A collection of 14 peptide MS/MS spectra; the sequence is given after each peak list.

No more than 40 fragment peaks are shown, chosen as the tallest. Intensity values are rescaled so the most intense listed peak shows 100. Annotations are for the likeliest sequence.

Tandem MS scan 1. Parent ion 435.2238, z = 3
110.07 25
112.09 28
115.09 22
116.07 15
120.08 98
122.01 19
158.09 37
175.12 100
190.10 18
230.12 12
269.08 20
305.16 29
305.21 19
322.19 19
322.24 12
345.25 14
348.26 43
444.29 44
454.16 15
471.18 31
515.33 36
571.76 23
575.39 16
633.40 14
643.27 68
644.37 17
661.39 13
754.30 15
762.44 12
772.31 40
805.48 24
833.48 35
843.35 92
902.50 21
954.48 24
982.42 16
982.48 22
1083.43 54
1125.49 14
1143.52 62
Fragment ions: 175.12 [y1]; 120.08 [immonium F]; 843.35 [y7]; 643.27 [y5]; 772.31 [y6]; 158.09 [y1-17]; 515.33 [b2-17]; 833.48 [b5]; 471.18 [y3]; 305.16 [y2-17]; 112.09 [immonium R-17]; 805.48 [a5]; 954.48 [a6]; 982.48 [b6]; 322.19 [y2]; 305.21 [tag ion]; 644.37 [b3-17]; 754.30 [y6-18]; 454.16 [y3-17]; 633.40 [a3]; 661.39 [b3]; 762.44 [b4]
First choice: [+304.2071]-RAETAC[+45.9877]FR (prob. 0.90)
Neutral mass: 1302.650 Da

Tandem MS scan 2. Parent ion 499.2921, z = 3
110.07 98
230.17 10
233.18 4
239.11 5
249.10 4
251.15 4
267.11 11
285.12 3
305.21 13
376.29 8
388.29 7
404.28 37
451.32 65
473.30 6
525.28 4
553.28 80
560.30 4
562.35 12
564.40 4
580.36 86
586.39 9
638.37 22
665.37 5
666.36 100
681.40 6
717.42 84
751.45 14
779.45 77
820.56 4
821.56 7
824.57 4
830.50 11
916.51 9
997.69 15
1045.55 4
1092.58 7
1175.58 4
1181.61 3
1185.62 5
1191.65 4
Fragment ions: 666.36 [b3]; 110.07 [immonium H]; 580.36 [y2]; 717.42 [y3]; 553.28 [b2]; 779.45 [b4]; 451.32 [y1]; 404.28 [b1]; 638.37 [a3]; 751.45 [a4]; 305.21 [tag ion]; 562.35 [y2-18]; 267.11 [internal HE]; 830.50 [y4]; 916.51 [b5]; 376.29 [a1]; 1092.58 [y6]; 239.11 [internal HE-28]; 249.10 [internal HE-18]; 1045.55 [b6]; 525.28 [a2]; 251.15 [internal LH]
First choice: [+304.2071]-VC[+45.9877]LLHEK[+304.2071] (prob. 0.90)
Source protein: Albumin (Alb, P07724)
Neutral mass: 1494.854 Da

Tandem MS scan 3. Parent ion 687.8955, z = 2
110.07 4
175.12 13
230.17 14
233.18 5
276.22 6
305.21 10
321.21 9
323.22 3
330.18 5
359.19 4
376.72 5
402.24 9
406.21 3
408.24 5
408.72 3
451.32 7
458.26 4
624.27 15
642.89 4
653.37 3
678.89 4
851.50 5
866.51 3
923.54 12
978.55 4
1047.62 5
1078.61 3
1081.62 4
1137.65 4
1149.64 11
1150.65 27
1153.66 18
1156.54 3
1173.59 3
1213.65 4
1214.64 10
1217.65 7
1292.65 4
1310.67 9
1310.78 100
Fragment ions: 175.12 [y1]; 923.54 [y9]; 305.21 [tag ion]; 330.18 [y3-17]; 851.50 [b6-64]; 678.89 [p-18^2]; 110.07 [immonium H]; 458.26 [b6^2]; 408.72 [b5^2]; 866.51 [y8]; 653.37 [b4-64]
First choice: [TMTpro]-M[Oxidation]GAHVVLTAR (prob. 0.99)
Bond coverage: 5 of 9
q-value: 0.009
Source protein: 11-beta-hydroxysteroid dehydrogenase 1 (Hsd11b1, P50172)
Neutral mass: 1373.776 Da

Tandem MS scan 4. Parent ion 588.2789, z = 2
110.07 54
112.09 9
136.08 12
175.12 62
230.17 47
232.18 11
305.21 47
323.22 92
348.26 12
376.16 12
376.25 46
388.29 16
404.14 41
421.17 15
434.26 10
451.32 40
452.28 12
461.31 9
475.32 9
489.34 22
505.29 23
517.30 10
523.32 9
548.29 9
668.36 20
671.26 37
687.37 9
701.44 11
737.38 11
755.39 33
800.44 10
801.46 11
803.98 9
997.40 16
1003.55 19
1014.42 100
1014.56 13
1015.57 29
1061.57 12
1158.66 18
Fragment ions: 175.12 [y1]; 305.21 [tag ion]; 376.25 [b1]; 404.14 [y3-17]; 671.26 [y5]; 755.39 [b4]; 505.29 [b2]; 668.36 [b3]; 421.17 [y3]; 348.26 [a1]; 136.08 [immonium Y]; 737.38 [b4-18]; 112.09 [immonium R-17]
First choice: [+304.2071]-AEYSPC[+45.9877]R (prob. 0.90)
Source protein: Integrin alpha-IIb (Itga2b, Q9QUM0)
Neutral mass: 1174.543 Da

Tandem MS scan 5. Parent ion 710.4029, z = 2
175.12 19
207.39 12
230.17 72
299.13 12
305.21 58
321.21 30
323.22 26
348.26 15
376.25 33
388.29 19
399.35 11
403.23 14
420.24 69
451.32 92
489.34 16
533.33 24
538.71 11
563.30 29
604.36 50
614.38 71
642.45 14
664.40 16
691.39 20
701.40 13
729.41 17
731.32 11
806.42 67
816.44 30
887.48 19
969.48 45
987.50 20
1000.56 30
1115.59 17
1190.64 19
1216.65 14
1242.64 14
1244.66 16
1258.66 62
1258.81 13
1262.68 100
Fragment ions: 451.32 [y1]; 614.38 [y2]; 420.24 [b1]; 806.42 [b5]; 305.21 [tag ion]; 604.36 [b3]; 969.48 [b6]; 816.44 [y4]; 1000.56 [y6]; 533.33 [b2]; 691.39 [b4]; 887.48 [y5]; 729.41 [y3]; 701.40 [p-18^2]
First choice: [TMTpro]-DIASDYK[TMTpro] (prob. 0.99)
Bond coverage: 6 of 6
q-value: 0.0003
Source protein: Nebulin (Neb, A0A571BF58)
Neutral mass: 1418.791 Da

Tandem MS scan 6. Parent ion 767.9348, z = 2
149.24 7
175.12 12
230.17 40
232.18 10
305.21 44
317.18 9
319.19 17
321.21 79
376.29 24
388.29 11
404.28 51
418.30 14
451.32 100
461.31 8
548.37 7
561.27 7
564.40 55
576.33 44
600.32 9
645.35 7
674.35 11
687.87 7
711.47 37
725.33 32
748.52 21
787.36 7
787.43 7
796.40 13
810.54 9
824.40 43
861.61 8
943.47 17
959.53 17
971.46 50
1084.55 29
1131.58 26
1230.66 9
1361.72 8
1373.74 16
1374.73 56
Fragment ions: 451.32 [y1]; 564.40 [y2]; 404.28 [b1]; 971.46 [b6]; 305.21 [tag ion]; 576.33 [b3]; 824.40 [b5]; 711.47 [y3]; 725.33 [b4]; 1084.55 [b7]; 1131.58 [y7]; 376.29 [a1]; 959.53 [y5]; 943.47 [a6]; 796.40 [a5]; 810.54 [y4]; 461.31 [b2]
First choice: [+304.2071]-VGDC[+45.9877]VFIK[+304.2071] (prob. 0.90)
Source protein: Protein polybromo-1 (Pbrm1, Q8BSQ9)
Neutral mass: 1533.855 Da

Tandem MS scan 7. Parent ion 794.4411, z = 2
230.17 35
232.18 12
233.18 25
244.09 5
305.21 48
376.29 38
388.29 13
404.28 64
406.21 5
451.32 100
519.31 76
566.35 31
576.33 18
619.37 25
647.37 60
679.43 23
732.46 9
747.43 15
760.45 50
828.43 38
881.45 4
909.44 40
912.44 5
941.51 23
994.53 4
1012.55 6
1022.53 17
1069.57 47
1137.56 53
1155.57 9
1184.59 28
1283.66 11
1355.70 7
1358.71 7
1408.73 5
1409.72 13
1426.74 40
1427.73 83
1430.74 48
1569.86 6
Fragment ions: 451.32 [y1]; 519.31 [b2]; 404.28 [b1]; 647.37 [b4]; 1137.56 [b8]; 760.45 [b5]; 305.21 [tag ion]; 1069.57 [y7]; 909.44 [b6]; 828.43 [y4]; 376.29 [a1]; 566.35 [y2]; 1184.59 [y8]; 619.37 [a4]; 941.51 [y5]; 679.43 [y3]; 576.33 [b3]; 1022.53 [b7]; 732.46 [a5]; 1012.55 [y6]; 406.21 [y4-17^2]; 244.09 [internal DGA]; 881.45 [a6]; 994.53 [y6-18]
First choice: [+304.2071]-VDGALC[+45.9877]LDK[+304.2071] (prob. 0.90)
Source protein: Hemopexin (Hpx, Q91X72)
Neutral mass: 1586.868 Da

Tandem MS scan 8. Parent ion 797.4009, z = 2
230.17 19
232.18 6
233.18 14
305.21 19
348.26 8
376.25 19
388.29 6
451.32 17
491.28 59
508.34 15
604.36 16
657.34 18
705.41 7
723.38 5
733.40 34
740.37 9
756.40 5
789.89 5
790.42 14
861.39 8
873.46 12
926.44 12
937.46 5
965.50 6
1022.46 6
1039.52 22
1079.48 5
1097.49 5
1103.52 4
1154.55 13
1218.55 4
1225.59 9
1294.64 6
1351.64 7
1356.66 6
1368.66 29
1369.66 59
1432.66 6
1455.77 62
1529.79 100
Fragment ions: 491.28 [b2]; 733.40 [b4]; 1039.52 [y7-64]; 376.25 [b1]; 305.21 [tag ion]; 657.34 [y3]; 451.32 [y1]; 604.36 [b3]; 508.34 [y2]; 790.42 [b5]; 1154.55 [y8-64]; 873.46 [b6-64]; 926.44 [y6-64]; 740.37 [y4-64]; 861.39 [y5]; 348.26 [a1]; 705.41 [a4]; 1022.46 [b7-64]; 1079.48 [b8-64]; 937.46 [b6]; 1103.52 [y7]; 1218.55 [y8]
First choice: [+304.2071]-ADLEGM[+15.9949]C[+45.9877]GK[+304.2071] (prob. 0.90)
Source protein: Xanthine dehydrogenase/oxidase (Xdh, Q00519)
Neutral mass: 1592.787 Da

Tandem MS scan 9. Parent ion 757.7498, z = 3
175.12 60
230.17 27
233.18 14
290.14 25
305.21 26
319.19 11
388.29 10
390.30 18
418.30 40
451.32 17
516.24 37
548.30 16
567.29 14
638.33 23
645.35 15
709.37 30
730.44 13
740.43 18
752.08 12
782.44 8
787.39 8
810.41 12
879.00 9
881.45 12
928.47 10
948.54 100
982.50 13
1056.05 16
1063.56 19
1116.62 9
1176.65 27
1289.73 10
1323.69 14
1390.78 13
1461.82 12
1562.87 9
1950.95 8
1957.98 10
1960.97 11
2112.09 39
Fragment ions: 948.54 [y5]; 175.12 [y1]; 418.30 [b1]; 516.24 [y4]; 709.37 [b4]; 1176.65 [y7]; 305.21 [tag ion]; 290.14 [y2]; 638.33 [b3]; 1063.56 [y6]; 390.30 [a1]; 567.29 [b2]; 1323.69 [b10]; 982.50 [b7]; 1390.78 [y9]; 881.45 [b6]; 810.41 [b5]; 1461.82 [y10]; 1289.73 [y8]; 1562.87 [y11]
First choice: [+304.2071]-LC[+45.9877]AATATILDK[+304.2071]PEDR (prob. 0.90)
Source protein: D-dopachrome decarboxylase (Ddt, O35215)
Neutral mass: 2270.228 Da

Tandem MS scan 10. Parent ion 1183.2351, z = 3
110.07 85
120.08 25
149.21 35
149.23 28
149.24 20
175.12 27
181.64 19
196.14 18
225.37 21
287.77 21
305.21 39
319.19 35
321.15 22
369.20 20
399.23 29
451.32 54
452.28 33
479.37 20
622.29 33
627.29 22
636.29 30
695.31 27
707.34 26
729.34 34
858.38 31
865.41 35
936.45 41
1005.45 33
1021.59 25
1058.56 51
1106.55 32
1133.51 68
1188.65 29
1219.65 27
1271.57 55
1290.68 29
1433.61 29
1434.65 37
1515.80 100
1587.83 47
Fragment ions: 1515.80 [y16]; 110.07 [immonium H]; 1133.51 [b6]; 936.45 [y10]; 305.21 [tag ion]; 865.41 [y9]; 729.34 [b3]; 1005.45 [b5]; 452.28 [b1]; 1106.55 [y12]; 858.38 [b4]; 1290.68 [y14]; 1433.61 [b8]; 175.12 [y1]; 1219.65 [y13]; 707.34 [y7]; 120.08 [immonium F]
First choice: [+304.2071]-FC[+45.9877]QEFQHYPAM[+15.9949]GGVAPQALAVAASGPGSSFR (prob. 0.90)
Source protein: Pregnancy zone protein (Pzp, Q61838)
Neutral mass: 3546.683 Da

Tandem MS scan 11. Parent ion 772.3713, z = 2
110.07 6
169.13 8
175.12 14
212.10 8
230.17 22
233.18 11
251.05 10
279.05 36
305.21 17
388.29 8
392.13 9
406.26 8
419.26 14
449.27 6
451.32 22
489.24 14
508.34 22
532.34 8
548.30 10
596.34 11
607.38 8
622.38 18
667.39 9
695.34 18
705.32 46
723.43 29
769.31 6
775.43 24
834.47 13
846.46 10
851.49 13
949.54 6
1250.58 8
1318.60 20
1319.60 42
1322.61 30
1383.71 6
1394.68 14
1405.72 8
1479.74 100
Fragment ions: 705.32 [y6-64]; 775.43 [b4]; 305.21 [tag ion]; 419.26 [b1]; 175.12 [y1]; 846.46 [b5]; 532.34 [b2]; 769.31 [y6]
First choice: [+304.2071]-NLQDAM[+15.9949]QVC[+45.9877]R (prob. 0.90)
Source protein: T-complex protein 1 subunit gamma (Cct3, P80318)
Neutral mass: 1542.728 Da

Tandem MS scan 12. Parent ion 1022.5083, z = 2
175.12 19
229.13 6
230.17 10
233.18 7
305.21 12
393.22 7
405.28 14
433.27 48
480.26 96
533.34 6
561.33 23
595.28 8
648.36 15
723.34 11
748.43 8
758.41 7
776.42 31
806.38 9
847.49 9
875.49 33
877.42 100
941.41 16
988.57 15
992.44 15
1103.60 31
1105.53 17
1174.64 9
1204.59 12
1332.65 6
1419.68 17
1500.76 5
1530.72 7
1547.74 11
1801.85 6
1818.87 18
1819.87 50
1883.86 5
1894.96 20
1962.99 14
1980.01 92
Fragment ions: 877.42 [y8-64]; 480.26 [y4]; 433.27 [b1]; 875.49 [b5]; 776.42 [b4]; 1103.60 [b7]; 561.33 [b2]; 175.12 [y1]; 1105.53 [y10-64]; 1419.68 [y13-64]; 941.41 [y8]; 992.44 [y9-64]; 988.57 [b6]; 648.36 [b3]; 405.28 [a1]; 1204.59 [y11-64]; 305.21 [tag ion]; 1547.74 [b11-17]; 723.34 [y6]; 806.38 [y14^2]; 847.49 [a5]; 1174.64 [b8]; 748.43 [a4]; 595.28 [y5]; 758.41 [b4-18]; 393.22 [y3]; 533.34 [a2]; 229.13 [y2-17]; 1332.65 [y12-64]; 1500.76 [b11-64]
First choice: [TMTpro]-QQSQVLDAM[Oxidation]QDSFAR (prob. 0.99)
Bond coverage: 13 of 14
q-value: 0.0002
Source protein: Clusterin (Clu, Q06890)
Neutral mass: 2043.002 Da

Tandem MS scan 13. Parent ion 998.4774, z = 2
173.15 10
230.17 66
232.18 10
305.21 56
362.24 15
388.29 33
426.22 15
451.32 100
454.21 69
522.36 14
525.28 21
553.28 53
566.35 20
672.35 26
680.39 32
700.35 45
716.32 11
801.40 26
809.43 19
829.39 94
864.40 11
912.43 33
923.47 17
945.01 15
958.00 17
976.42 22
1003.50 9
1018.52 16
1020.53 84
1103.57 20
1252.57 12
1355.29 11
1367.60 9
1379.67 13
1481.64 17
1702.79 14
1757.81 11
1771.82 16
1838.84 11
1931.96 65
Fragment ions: 451.32 [y1]; 829.39 [b4]; 1020.53 [y6]; 454.21 [b1]; 305.21 [tag ion]; 553.28 [b2]; 700.35 [b3]; 912.43 [b5-64]; 680.39 [y3]; 672.35 [a3]; 801.40 [a4]; 976.42 [b5]; 525.28 [a2]; 1103.57 [y7-64]; 566.35 [y2]; 809.43 [y4]; 1481.64 [b10-64]; 923.47 [y5]; 426.22 [a1]; 1379.67 [y9-64]; 1252.57 [b8-64]; 1003.50 [y6-17]
First choice: [+304.2071]-C[+45.9877]VFEM[+15.9949]PNENDK[+304.2071] (prob. 0.90)
Source protein: Vesicle-associated membrane protein-associated protein A (Vapa, Q9WV55)
Neutral mass: 1994.940 Da

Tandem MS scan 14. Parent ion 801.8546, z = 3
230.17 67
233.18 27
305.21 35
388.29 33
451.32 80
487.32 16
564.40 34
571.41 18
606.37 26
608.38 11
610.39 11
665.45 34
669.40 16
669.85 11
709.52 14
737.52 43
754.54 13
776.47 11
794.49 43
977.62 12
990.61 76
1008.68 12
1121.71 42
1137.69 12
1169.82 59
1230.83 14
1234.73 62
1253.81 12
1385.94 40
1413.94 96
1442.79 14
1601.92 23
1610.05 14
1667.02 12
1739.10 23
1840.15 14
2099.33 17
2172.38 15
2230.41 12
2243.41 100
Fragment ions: 1413.94 [b4]; 451.32 [y1]; 990.61 [y6]; 1234.73 [y8]; 1169.82 [b2]; 737.52 [b1]; 794.49 [y4]; 1385.94 [a4]; 305.21 [tag ion]; 564.40 [y2]; 665.45 [y3]; 1739.10 [b7]; 1840.15 [b8]; 1610.05 [b6]; 709.52 [a1]
First choice: [TMTpro]-K[TMTpro]K[TMTpro]PFPVETLK[TMTpro] (prob. 0.99)
Bond coverage: 7 of 9
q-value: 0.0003
Source protein: Titin (Ttn, A2ASS6)
Neutral mass: 2402.542 Da

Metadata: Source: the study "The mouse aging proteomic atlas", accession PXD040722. Sample organism: Mus musculus. Digested with trypsin. Analysis was carried out on Orbitrap Fusion Lumos.